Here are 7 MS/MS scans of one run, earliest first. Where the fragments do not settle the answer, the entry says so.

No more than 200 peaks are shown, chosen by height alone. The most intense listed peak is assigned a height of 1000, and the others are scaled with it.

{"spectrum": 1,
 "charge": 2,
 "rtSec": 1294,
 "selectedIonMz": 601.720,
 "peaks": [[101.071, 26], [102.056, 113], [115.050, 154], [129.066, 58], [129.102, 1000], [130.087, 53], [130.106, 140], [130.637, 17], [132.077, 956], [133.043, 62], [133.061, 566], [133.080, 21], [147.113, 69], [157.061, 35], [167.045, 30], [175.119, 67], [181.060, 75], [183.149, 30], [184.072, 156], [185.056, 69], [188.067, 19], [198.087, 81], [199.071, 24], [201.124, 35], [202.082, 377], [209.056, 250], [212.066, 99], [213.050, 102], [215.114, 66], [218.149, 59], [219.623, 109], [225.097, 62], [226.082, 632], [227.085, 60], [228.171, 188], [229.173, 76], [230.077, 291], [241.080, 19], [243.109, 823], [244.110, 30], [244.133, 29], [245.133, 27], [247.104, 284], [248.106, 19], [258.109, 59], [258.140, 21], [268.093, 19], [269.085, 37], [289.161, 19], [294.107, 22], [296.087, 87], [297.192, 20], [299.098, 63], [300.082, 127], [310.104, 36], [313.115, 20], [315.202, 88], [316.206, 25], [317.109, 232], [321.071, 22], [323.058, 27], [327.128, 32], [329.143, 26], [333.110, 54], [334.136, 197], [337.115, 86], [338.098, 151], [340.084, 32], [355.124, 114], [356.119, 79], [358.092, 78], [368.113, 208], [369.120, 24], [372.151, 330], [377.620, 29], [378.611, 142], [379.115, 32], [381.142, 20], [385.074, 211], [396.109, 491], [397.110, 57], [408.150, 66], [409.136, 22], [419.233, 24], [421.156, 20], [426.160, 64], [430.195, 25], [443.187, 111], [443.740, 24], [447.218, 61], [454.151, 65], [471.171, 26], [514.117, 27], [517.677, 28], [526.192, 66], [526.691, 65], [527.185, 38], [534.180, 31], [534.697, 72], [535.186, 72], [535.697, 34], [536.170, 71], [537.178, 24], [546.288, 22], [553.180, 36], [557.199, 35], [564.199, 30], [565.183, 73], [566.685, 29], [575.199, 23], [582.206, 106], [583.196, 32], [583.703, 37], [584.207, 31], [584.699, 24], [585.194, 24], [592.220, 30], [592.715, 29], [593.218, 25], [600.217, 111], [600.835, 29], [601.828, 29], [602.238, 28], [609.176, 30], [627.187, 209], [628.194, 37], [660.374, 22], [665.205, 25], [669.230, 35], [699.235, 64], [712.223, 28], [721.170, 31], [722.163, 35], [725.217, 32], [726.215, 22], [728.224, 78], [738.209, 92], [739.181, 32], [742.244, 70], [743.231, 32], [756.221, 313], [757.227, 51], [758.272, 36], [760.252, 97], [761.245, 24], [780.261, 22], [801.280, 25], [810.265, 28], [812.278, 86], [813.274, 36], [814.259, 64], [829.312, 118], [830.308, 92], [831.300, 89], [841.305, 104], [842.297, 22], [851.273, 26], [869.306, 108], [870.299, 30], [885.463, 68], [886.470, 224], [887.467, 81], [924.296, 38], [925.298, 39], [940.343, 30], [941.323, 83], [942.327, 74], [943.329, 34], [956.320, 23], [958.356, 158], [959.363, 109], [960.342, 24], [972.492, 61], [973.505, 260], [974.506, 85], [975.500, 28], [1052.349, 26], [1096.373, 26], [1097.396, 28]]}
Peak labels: y_1 = 133.061; y_2 = 247.104; y_3 = 334.136; y_4 = 447.218; y_6 = 760.252; b_2 = 243.109; b_3 = 372.151; b_4 = 443.187; b_6 = 756.221; b_7 = 869.306; y_1-H2O = 115.050; y_2-NH3 = 230.077; y_3-NH3 = 317.109; y_4-NH3 = 430.195; y_5-H2O = 582.206; y_5-NH3 = 583.196; y_6-H2O = 742.244; y_6-NH3 = 743.231; y_7-NH3 = 814.259; b_2-H2O = 225.097; b_2-NH3 = 226.082; b_3-NH3 = 355.124; b_4-NH3 = 426.160; b_6-H2O = 738.209; a_2 = 215.114; a_6 = 728.224; a_7 = 841.305; precursor-H2O++ = 592.715; internal-QEA = 329.143; internal-AC[+57.0215]E[+23.9581] = 385.074; internal-EAC[+57.0215]E[+23.9581] = 514.117; Q immonium = 101.071; E immonium = 102.056; C(cam) immonium = 133.043; b_2-NH3 iso1 = 227.085; b_2 iso1 = 244.110; y_2 iso1 = 248.106; precursor-H2O++ iso1 = 593.218; b_6 iso1 = 757.227
Candidate: NQEAC[+57.0215]ELSNN plus an aluminium ion in place of three protons (+23.958 Da), site not determined
Estimated confidence: probable, 90%
Could also be: none
Source protein: Apolipoprotein M (APOM, O95445)

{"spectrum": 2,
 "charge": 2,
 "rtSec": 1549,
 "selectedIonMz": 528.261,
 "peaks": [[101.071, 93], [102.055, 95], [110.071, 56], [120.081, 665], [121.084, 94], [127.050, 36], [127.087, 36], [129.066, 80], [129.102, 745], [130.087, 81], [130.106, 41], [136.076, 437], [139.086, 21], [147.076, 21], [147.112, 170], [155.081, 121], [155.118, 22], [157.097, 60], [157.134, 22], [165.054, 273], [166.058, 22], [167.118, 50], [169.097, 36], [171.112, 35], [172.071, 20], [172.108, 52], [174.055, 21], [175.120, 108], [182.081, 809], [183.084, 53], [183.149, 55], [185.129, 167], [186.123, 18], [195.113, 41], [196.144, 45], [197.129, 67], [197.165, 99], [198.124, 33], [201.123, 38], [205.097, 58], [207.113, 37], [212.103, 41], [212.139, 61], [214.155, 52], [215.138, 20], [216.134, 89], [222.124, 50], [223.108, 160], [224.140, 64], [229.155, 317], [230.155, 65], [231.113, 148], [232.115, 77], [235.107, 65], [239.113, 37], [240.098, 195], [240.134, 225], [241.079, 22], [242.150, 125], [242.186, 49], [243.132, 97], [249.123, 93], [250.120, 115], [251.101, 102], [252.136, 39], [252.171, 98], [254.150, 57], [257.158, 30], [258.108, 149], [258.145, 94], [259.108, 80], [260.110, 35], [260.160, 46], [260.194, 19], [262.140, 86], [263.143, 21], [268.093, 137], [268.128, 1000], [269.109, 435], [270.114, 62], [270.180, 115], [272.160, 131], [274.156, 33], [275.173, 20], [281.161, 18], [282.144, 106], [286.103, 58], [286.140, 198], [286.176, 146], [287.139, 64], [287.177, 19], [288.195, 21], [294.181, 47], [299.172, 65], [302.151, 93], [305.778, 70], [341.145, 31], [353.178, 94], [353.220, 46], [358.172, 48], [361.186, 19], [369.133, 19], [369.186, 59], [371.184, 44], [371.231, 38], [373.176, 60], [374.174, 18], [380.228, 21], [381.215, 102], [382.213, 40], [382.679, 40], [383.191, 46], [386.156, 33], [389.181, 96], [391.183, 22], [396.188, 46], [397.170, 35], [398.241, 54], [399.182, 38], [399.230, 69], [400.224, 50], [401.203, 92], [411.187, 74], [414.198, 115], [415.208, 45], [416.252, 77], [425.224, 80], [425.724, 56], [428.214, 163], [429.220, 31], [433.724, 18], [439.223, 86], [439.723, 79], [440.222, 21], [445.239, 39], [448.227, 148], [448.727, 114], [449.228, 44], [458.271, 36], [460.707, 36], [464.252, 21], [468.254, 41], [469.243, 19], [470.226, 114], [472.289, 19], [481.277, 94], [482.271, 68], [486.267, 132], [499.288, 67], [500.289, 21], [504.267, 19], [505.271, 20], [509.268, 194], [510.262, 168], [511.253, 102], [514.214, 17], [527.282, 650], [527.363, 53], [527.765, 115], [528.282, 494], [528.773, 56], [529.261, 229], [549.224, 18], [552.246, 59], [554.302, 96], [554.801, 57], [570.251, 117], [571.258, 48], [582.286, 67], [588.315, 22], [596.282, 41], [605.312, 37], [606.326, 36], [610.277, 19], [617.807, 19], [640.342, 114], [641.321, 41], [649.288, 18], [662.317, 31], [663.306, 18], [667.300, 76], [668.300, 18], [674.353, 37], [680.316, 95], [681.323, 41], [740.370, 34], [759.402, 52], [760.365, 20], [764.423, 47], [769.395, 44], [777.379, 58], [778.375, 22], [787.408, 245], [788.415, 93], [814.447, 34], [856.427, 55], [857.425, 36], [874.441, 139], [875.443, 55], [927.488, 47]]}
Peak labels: y_1 = 182.081; y_2 = 269.109; y_5 = 570.251; b_5 = 486.267; b_7 = 640.342; b_8 = 787.408; b_9 = 874.441; y_2-H2O = 251.101; y_5-H2O = 552.246; b_2-H2O = 212.139; b_5-H2O = 468.254; b_5-NH3 = 469.243; b_8-H2O = 769.395; b_9-H2O = 856.427; a_5 = 458.271; internal-PGF = 302.151; internal-TGQA = 358.172; internal-PGFS = 389.181; Q immonium = 101.071; F immonium = 120.081; Y immonium = 136.076; F immonium iso1 = 121.084; y_1 iso1 = 183.084; y_2 iso1 = 270.114; y_5 iso1 = 571.258; b_8 iso1 = 788.415; b_9-H2O iso1 = 857.425; b_9 iso1 = 875.443
Candidate: KTGQAPGFSY
Estimated confidence: confident, 99%
Could also be: none
PTMs: none | Source protein: Cytochrome c (CYCS, P62894)

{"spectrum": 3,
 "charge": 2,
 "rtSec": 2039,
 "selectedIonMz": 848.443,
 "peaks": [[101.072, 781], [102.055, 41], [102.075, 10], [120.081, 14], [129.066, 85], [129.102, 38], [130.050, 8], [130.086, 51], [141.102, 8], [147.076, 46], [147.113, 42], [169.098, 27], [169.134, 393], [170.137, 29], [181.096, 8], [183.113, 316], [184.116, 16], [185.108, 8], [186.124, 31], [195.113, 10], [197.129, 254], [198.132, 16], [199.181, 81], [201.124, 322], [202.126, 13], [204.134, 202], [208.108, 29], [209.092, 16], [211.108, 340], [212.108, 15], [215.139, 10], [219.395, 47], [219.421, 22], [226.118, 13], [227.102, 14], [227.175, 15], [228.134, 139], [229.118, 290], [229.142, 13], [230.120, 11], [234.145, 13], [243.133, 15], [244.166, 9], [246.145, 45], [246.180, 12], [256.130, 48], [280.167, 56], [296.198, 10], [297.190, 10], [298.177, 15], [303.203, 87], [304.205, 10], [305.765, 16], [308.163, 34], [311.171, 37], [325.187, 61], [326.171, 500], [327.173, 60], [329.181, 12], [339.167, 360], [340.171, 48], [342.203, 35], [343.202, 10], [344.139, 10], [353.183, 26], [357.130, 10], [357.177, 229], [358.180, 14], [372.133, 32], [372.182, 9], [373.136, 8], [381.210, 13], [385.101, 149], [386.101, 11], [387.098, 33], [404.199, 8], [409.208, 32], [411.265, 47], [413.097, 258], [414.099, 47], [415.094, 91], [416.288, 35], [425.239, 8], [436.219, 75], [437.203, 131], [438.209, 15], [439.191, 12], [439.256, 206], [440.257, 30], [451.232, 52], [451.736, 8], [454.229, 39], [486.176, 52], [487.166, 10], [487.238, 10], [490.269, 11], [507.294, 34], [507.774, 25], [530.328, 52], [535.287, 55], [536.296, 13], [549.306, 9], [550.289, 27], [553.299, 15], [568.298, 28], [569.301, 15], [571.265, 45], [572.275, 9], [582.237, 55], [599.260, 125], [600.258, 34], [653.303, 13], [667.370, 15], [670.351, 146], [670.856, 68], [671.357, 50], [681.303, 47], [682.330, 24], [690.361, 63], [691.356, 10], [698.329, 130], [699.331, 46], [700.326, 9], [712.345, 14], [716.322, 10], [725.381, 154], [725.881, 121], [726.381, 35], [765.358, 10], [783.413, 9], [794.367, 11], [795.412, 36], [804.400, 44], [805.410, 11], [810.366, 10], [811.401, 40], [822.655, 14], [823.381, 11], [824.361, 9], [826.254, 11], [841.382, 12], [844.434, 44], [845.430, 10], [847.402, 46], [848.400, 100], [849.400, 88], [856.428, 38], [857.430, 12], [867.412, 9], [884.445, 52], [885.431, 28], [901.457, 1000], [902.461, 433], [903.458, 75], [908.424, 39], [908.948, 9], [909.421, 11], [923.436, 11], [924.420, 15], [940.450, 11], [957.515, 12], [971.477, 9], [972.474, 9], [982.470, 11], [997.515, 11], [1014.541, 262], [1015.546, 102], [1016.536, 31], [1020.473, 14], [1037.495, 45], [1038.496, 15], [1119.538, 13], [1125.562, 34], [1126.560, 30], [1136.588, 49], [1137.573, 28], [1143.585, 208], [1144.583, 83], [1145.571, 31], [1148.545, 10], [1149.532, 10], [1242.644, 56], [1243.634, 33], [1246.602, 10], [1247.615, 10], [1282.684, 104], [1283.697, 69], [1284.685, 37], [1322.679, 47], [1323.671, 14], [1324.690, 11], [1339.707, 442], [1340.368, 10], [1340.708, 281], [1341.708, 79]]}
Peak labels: none
Candidate: none found

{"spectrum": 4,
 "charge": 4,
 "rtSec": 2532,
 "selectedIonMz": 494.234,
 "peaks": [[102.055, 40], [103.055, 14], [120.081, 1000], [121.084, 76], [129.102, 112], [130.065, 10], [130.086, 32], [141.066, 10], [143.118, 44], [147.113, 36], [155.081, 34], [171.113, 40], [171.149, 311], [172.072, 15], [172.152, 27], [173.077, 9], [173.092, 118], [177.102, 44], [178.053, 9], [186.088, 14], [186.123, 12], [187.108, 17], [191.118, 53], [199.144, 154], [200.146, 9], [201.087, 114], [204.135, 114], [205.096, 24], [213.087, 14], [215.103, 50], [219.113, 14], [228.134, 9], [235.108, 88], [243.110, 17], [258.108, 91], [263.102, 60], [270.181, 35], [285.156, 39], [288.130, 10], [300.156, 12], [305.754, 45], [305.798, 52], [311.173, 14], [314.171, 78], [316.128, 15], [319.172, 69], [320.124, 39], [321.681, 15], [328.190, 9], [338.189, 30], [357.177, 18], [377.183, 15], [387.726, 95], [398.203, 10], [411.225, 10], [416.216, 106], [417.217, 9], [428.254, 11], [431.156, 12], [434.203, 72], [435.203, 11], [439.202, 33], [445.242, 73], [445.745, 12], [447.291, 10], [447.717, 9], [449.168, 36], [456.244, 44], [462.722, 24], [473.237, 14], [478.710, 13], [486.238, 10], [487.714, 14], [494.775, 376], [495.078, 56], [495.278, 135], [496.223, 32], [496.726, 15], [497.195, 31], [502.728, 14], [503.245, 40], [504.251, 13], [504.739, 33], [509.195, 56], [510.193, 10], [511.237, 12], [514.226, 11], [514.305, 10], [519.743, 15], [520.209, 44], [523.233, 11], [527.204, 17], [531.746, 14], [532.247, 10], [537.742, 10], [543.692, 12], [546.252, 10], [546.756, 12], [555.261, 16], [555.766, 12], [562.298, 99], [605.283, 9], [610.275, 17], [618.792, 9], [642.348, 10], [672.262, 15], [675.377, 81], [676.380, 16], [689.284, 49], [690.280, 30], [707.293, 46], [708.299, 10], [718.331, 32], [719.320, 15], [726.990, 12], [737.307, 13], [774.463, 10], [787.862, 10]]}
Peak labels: y_1 = 147.113; y_2 = 204.135; y_5 = 527.204; y_9++ = 462.722; y_10++ = 519.743; y_11++ = 555.261; b_2 = 199.144; b_3 = 270.181; b_5 = 456.244; y_1-H2O = 129.102; y_1-NH3 = 130.086; y_2-H2O = 186.123; y_2-NH3 = 187.108; y_5-H2O = 509.195; y_7-NH3 = 737.307; y_11-H2O++ = 546.252; a_2 = 171.149; internal-VA-CO = 143.118; internal-VA = 171.113; internal-NG = 172.072; internal-AE-CO = 173.092; internal-GF-CO = 177.102; internal-AN = 186.088; internal-FA-CO = 191.118; internal-AE = 201.087; internal-GF = 205.096; internal-FA = 219.113; internal-IN = 228.134; internal-FD-CO = 235.108; internal-ANG = 243.110; internal-AEG = 258.108; internal-FD = 263.102; internal-NGI = 285.156; internal-VAE = 300.156; internal-GFD = 320.124; internal-VAEG = 357.177; internal-EGFD = 449.168; E immonium = 102.055; F immonium = 120.081; F immonium iso1 = 121.084; a_2 iso1 = 172.152; b_2 iso1 = 200.146; y_11-H2O++ iso1 = 546.756; y_11++ iso1 = 555.766
Candidate: VVAEGFDFANGINISPDGK and an aluminium ion in place of three protons (+23.958 Da), position not fixed by the fragments
Estimated confidence: probable, 90%
Could also be: none
Source protein: Serum paraoxonase/arylesterase 1 (PON1, P27169)

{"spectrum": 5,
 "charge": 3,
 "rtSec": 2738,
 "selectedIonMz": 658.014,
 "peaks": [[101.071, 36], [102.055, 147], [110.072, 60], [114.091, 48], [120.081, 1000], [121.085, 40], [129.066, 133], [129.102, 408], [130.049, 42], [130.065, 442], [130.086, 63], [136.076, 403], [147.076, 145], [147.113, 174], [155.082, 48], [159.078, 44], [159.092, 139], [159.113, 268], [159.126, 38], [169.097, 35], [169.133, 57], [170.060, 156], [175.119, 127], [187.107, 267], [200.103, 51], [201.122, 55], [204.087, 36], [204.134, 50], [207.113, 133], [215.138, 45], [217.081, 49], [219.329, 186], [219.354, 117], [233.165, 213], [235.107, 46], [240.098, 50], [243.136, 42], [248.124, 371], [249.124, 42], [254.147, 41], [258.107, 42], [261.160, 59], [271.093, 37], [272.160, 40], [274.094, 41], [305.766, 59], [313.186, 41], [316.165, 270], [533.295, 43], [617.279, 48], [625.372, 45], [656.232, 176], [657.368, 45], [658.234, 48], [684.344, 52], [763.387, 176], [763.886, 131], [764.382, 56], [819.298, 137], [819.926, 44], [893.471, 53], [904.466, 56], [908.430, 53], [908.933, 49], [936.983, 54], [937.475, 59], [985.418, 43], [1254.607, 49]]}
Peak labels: y_1 = 147.076; y_2 = 248.124; y_10 = 1254.607; y_11++ = 684.344; y_13++ = 763.387; y_14++ = 819.926; y_15++ = 893.471; y_16++ = 936.983; b_2 = 187.107; y_1-H2O = 129.066; y_1-NH3 = 130.049; b_2-H2O = 169.097; b_3-H2O = 316.165; b_16-H2O++ = 904.466; a_2 = 159.113; internal-SA = 159.078; internal-LS = 201.122; internal-SF-CO = 207.113; internal-LE-CO = 215.138; internal-N[+0.9840]T = 217.081; internal-FL-CO = 233.165; internal-SF = 235.107; internal-LE = 243.136; internal-FL = 261.160; internal-LSA = 272.160; Q immonium = 101.071; E immonium = 102.055; F immonium = 120.081; Y immonium = 136.076; F immonium iso1 = 121.085; y_13++ iso1 = 763.886; y_13++ iso2 = 764.382
Candidate: VSFLSALEEYTKKLN[+0.9840]TQ
Estimated confidence: probable, 95%
Could also be: none
PTMs: deamidation on N15 | Source protein: Apolipoprotein A-I (APOA1, P02647)

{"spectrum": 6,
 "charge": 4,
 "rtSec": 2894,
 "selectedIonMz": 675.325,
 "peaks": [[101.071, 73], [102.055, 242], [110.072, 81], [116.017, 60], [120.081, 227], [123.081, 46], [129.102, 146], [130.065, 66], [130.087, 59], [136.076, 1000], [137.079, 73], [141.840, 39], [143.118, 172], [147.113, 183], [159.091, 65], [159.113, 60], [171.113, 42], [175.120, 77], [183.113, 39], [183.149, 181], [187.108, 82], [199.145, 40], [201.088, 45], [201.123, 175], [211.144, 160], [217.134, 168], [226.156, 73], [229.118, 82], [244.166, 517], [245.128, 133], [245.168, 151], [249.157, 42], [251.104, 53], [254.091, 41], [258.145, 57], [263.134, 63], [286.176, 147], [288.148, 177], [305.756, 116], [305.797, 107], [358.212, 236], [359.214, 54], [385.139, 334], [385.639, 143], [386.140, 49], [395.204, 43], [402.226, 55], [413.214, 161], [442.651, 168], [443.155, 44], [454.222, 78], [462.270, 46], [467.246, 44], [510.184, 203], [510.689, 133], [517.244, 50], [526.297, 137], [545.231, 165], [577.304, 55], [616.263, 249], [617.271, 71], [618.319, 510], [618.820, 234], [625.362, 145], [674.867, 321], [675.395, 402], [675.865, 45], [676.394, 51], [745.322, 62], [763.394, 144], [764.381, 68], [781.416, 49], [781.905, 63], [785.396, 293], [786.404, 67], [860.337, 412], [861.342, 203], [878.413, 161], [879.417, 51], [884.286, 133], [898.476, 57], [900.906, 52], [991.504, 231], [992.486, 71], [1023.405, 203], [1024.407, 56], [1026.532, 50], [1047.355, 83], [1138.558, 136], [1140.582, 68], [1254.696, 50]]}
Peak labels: y_1 = 147.113; y_3 = 413.214; y_4 = 526.297; y_5 = 625.362; y_6 = 785.396; y_7 = 898.476; y_8 = 1026.532; y_9 = 1140.582; b_2 = 288.148; b_4 = 545.231; b_5 = 616.263; b_6++ = 385.139; b_7 = 884.286; b_7++ = 442.651; b_8 = 1047.355; b_15++ = 900.906; y_1-H2O = 129.102; y_1-NH3 = 130.087; y_2-H2O = 258.145; y_2-NH3++ = 130.065; y_3-H2O = 395.204; y_10-H2O++ = 618.319; internal-SVV = 286.176; Q immonium = 101.071; E immonium = 102.055; H immonium = 110.072; Y immonium = 136.076; Y immonium iso1 = 137.079; b_6++ iso1 = 385.639; b_6++ iso2 = 386.140; b_7++ iso1 = 443.155; b_5 iso1 = 617.271; y_10-H2O++ iso1 = 618.820; y_6 iso1 = 786.404
Candidate: RMPC[+57.0215]AEDYLSVVLNQLC[+57.0215]VLHEK and an aluminium ion in place of three protons (+23.958 Da), position not fixed by the fragments
Estimated confidence: probable, 90%
Could also be: none
Source protein: Albumin (ALB, P02768)

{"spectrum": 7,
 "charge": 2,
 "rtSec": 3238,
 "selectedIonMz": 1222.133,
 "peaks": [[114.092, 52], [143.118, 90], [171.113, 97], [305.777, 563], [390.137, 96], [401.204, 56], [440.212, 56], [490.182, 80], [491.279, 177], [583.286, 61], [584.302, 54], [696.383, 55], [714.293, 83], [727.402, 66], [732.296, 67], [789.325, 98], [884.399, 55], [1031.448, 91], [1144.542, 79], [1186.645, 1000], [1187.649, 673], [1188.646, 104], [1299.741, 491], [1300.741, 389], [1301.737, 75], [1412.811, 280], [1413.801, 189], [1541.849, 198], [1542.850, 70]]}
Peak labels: y_5 = 491.279; y_12 = 1186.645; y_13 = 1299.741; y_14 = 1412.811; y_15 = 1541.849; b_2 = 171.113; b_4 = 401.204; b_8 = 789.325; b_10 = 1031.448; b_11 = 1144.542; b_5-H2O = 440.212; b_9-H2O = 884.399; a_2 = 143.118; internal-PN[-17.0265]GLAF = 583.286; y_12 iso1 = 1187.649; y_12 iso2 = 1188.646; y_13 iso1 = 1300.741; y_13 iso2 = 1301.737; y_15 iso1 = 1542.850
Candidate: GIETGSEDLEILPN[-17.0265]GLAFISSGLK
Estimated confidence: unlikely, 35%
Could also be: something unlisted [likely, 65%]

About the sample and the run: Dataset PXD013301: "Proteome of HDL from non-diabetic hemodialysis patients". Sample from Homo sapiens. The study characterises the protein composition of HDL particles isolated from plasma of non-diabetic hemodialysis patients and compares it with HDL from healthy potential kidney donors. Label-free quantification identifies HDL proteins that are more or less abundant in hemodialysis patients. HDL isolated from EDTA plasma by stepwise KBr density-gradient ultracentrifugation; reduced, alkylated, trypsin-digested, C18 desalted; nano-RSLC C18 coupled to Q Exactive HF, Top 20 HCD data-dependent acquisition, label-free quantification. Conditions of this sample: material: HDL from plasma; clinical group: hemodialysis, non-diabetic. The sample was digested using trypsin.